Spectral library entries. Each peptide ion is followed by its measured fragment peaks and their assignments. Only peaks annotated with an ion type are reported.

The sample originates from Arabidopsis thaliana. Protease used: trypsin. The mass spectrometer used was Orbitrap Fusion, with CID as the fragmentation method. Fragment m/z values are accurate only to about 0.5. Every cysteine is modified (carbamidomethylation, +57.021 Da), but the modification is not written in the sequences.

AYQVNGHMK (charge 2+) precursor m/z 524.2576
207.21 109 a2
235.09 135 b2
260.17 160 y2-H2O
472.25 610 y4
488.72 315 y8 2+
515.20 999 precursor-H2O 2+
586.34 261 y5
685.41 263 y6
813.29 201 y7
Certainty: very strong